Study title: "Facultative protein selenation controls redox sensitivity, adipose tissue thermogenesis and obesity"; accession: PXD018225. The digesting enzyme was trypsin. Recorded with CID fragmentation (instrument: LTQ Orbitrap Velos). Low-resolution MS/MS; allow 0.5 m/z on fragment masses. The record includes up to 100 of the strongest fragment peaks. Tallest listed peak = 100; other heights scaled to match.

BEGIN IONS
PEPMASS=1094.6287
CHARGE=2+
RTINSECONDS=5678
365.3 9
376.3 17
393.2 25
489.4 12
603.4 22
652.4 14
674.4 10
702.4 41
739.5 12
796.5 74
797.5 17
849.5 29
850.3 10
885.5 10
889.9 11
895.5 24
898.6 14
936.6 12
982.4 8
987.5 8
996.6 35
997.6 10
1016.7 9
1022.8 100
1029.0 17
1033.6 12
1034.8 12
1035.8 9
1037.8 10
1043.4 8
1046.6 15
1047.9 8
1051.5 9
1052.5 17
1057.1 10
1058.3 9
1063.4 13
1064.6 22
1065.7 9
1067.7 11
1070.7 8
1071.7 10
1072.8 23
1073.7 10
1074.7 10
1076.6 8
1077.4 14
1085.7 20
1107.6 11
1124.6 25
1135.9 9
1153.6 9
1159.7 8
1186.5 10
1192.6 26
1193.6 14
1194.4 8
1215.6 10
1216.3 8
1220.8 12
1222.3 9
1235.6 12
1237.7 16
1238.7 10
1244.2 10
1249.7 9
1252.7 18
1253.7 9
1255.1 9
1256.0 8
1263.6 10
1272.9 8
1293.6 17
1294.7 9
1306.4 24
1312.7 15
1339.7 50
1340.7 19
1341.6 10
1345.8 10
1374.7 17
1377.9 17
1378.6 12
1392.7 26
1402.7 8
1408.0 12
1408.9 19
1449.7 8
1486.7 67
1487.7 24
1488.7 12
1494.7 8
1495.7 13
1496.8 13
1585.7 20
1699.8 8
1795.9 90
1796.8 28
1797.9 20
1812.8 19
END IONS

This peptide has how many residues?
Peptide length = 15 residues.

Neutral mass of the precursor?
From (m/z − 1.00728) × 2 we get 2187.243 Da.

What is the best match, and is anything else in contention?
(tmt)-YPLVFSQQTVGSYLK(tmt) [0.99]

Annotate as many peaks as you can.
a1 365.3; y1 376.3; b1 393.2; y2 489.4; b3 603.4; y3 652.4; a4 674.4; b4 702.4; y4 739.5; y5 796.5; y5 13C 797.5; b5 849.5; b5 13C 850.3; y6 895.5; y14²⁺ 898.6; b6 936.6; y7 996.6; y7 13C 997.6; b7-H2O 1046.6; b7 1064.6; b7 13C 1065.7; precursor-H2O²⁺ 1085.7; y8-NH3 1107.6; y8 1124.6; b8 1192.6; b8 13C 1193.6; y9 1252.7; y9 13C 1253.7; b9 1293.6; b9 13C 1294.7; y10 1339.7; y10 13C 1340.7; b10-H2O 1374.7; b10 1392.7; b11 1449.7; y11 1486.7; y11 13C 1487.7; y12 1585.7; b13 1699.8; y14 1795.9; y14 13C 1796.8

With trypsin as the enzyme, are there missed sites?
There are none.

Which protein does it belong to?
Small subunit processome component 20 homolog (Utp20, Q5XG71), residues 467 to 481.

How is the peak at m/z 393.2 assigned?
At m/z 393.2: b1, corresponding to the first residue (Y), charge 1+.

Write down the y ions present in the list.
y1, y2, y3, y4, y5, y6, y7, y8, y9, y10, y11, y12 and y14.